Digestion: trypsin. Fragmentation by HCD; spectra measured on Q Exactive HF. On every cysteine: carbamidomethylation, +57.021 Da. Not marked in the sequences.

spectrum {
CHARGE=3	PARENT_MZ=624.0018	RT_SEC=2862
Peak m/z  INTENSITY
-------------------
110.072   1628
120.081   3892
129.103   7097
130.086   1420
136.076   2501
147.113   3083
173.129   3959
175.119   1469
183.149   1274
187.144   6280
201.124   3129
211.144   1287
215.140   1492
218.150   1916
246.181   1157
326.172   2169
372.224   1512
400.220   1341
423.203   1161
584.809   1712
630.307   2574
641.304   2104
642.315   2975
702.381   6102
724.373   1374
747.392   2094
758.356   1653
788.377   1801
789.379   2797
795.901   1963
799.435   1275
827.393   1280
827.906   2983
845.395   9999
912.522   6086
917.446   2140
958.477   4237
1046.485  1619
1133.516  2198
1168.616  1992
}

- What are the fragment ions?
  m/z 147.11: y1
m/z 246.18: y2
m/z 630.31: y5
m/z 758.36: y6
m/z 845.40: y7
m/z 423.20: y7^2
m/z 958.48: y8
m/z 1168.62: y10
m/z 584.81: y10^2
m/z 642.32: y11^2
m/z 747.39: y13^2
m/z 702.38: b6
m/z 799.44: b7
m/z 400.22: b7^2
m/z 912.52: b8
m/z 129.10: y1-H2O
m/z 130.09: y1-NH3
m/z 827.39: y7-H2O
m/z 173.13: int(IS-CO)
m/z 183.15: int(PL-CO)
m/z 201.12: int(IS)
m/z 211.14: int(PL)
m/z 326.17: int(PLD)
m/z 110.07: immonium H
m/z 120.08: immonium F

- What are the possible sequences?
  * KTFPLDPLISQSCHVK (99%)

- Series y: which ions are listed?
  y1, y2, y5, y6, y7, y8, y10, y11 and y13.

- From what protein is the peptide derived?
  Tetraspanin (cd81b, Q6AZB9), residues 180 to 195.